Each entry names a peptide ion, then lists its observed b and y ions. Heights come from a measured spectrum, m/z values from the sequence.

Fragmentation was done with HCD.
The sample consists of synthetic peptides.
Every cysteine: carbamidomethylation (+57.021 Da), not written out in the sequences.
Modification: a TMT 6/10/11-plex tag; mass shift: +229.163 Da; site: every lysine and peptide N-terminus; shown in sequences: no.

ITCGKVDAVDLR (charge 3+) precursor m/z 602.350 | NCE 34
175.119   8 (y1)
288.203   100 (y2)
343.254   5 (b1)
444.302   1 (b2)
509.810   3 (b5++)
559.344   4 (b6++)
573.336   7 (y5)
616.857   24 (b7++)
652.376   6 (b8++)
681.374   1 (y10++)
701.910   5 (b9++)
731.898   4 (y11++)
759.424   88 (b10++)
815.966   2 (b11++)
1361.741   1 (y10)

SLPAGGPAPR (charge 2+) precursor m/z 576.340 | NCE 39
175.119   29 (y1)
272.172   16 (y2)
317.202   75 (b1)
361.701   5 (y8++)
430.286   65 (b2)
440.262   8 (y4)
497.283   6 (y5)
527.339   2 (b3)
554.305   12 (y6)
598.376   11 (b4)
625.342   10 (y7)
655.398   12 (b5)
712.419   63 (b6)
722.394   100 (y8)
809.472   3 (b7)
835.478   17 (y9)
880.509   26 (b8)

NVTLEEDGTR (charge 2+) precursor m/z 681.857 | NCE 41
175.119   33 (y1)
276.167   2 (y2)
333.188   100 (y3)
344.213   32 (b1)
443.282   18 (b2)
448.215   15 (y4)
544.329   24 (b3)
577.258   10 (y5)
657.413   16 (b4)
706.300   4 (y6)
786.456   17 (b5)
819.384   5 (y7)
915.498   6 (b6)
920.432   12 (y8)
1019.500   7 (y9)
1030.525   12 (b7)
1087.547   2 (b8)

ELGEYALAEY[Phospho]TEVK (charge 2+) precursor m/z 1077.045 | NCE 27
359.213   42 (b1)
376.276   100 (y1)
472.297   38 (b2)
475.344   37 (y2)
529.318   12 (b3)
604.387   8 (y3)
658.361   56 (b4)
705.434   14 (y4)
821.424   43 (b5)
892.461   56 (b6)
897.942   8 (y13++)
948.464   33 (y5)
1005.545   73 (b7)
1148.544   74 (y7)
1205.625   25 (b9)
1261.628   34 (y8)
1332.665   31 (y9)
1448.655   10 (b10)
1495.728   17 (y10)
1678.745   17 (b12)
1681.792   15 (y12)
1777.813   19 (b13)
1794.876   11 (y13)

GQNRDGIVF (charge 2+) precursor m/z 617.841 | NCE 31
166.086   18 (y1)
265.155   18 (y2)
343.201   9 (b4++)
400.714   100 (b5++)
429.225   18 (b6++)
485.767   45 (b7++)
535.301   91 (b8++)
970.527   18 (b7)

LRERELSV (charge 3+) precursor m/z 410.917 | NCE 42
118.086   100 (y1)
205.118   71 (y2)
250.181   61 (b2++)
314.703   42 (b3++)
343.254   45 (b1)
392.753   42 (b4++)
457.274   19 (b5++)
499.355   10 (b2)
513.817   29 (b6++)
628.398   29 (b3)
732.389   10 (y6)

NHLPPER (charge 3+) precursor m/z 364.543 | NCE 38
175.119   39 (y1)
201.111   2 (y3++)
241.140   9 (b2++)
249.637   7 (y4++)
304.162   4 (y2)
344.213   100 (b1)
401.214   42 (y3)
481.272   56 (b2)
498.267   53 (y4)
594.356   2 (b3)
611.351   1 (y5)

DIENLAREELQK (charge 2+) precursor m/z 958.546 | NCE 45
345.197   100 (b1)
376.276   26 (y1)
458.281   28 (b2)
504.334   14 (y2)
521.298   1 (b7++)
587.324   42 (b3)
617.418   11 (y3)
650.341   2 (b9++)
665.388   3 (y9++)
701.367   67 (b4)
746.461   7 (y4)
786.451   25 (y11++)
814.451   29 (b5)
875.504   9 (y5)
885.488   21 (b6)
1031.605   2 (y6)
1041.589   6 (b7)
1102.642   2 (y7)
1170.632   1 (b8)
1299.674   4 (b9)
1329.769   3 (y9)
1571.895   3 (y11)

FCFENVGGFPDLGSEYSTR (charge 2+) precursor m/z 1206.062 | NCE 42
175.119   54 (y1)
276.167   13 (y2)
363.199   16 (y3)
377.239   85 (b1)
526.262   47 (y4)
537.269   91 (b2)
655.305   7 (y5)
684.338   35 (b3)
742.337   6 (y6)
799.358   13 (y7)
813.380   55 (b4)
864.397   2 (y16++)
912.442   100 (y8)
927.423   74 (b5)
1026.492   15 (b6)
1027.469   8 (y9)
1083.513   14 (b7)
1124.522   17 (y10)
1140.535   18 (b8)
1287.603   5 (b9)
1328.612   4 (y12)
1385.633   9 (y13)
1484.702   4 (y14)
1598.745   2 (y15)

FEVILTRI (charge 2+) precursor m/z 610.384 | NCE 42
132.102   3 (y1)
288.203   8 (y2)
377.239   23 (b1)
389.251   11 (y3)
502.335   13 (y4)
506.281   68 (b2)
544.837   14 (b7++)
605.350   100 (b3)
615.419   7 (y5)
714.487   15 (y6)
718.434   73 (b4)
831.518   23 (b5)
843.530   10 (y7)
932.565   9 (b6)

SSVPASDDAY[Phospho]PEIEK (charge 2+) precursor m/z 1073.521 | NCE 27
317.202   7 (b1)
376.276   40 (y1)
404.234   14 (b2)
503.303   100 (b3)
505.318   14 (y2)
600.355   3 (b4)
618.402   10 (y3)
671.393   9 (b5)
758.425   5 (b6)
822.374   15 (y12++)
844.498   34 (y5)
873.452   28 (b7)
988.478   36 (b8)
1059.516   9 (b9)
1087.527   6 (y6)
1158.565   33 (y7)
1273.591   18 (y8)
1302.545   23 (b10)
1475.650   5 (y10)
1528.641   4 (b12)
1641.725   5 (b13)
1643.740   41 (y12)
1770.767   8 (b14)

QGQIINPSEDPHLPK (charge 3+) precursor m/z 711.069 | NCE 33
358.229   4 (b1)
362.239   8 (y4++)
376.276   10 (y1)
410.766   40 (y5++)
415.250   1 (b2)
468.279   2 (y6++)
473.328   100 (y2)
543.309   10 (b3)
586.413   22 (y3)
624.843   6 (y9++)
656.393   15 (b4)
681.864   2 (y10++)
723.471   4 (y4)
769.477   14 (b5)
773.397   16 (b12++)
820.524   9 (y5)
829.939   4 (b13++)
883.520   19 (b6)
1067.605   1 (b8)
1196.647   2 (b9)
1311.674   17 (b10)

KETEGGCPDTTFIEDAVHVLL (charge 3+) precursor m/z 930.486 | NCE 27
473.784   12 (b4++)
481.313   46 (y4)
580.382   4 (y5)
610.821   50 (b7++)
651.419   8 (y6)
716.861   46 (b9++)
766.446   8 (y7)
767.385   17 (b10++)
785.412   8 (y14++)
817.908   29 (b11++)
891.443   38 (b12++)
895.488   12 (y8)
947.985   25 (b13++)
1008.572   8 (y9)
1012.506   17 (b14++)
1070.019   42 (b15++)
1105.538   46 (b16++)
1155.072   100 (b17++)
1220.635   8 (b7)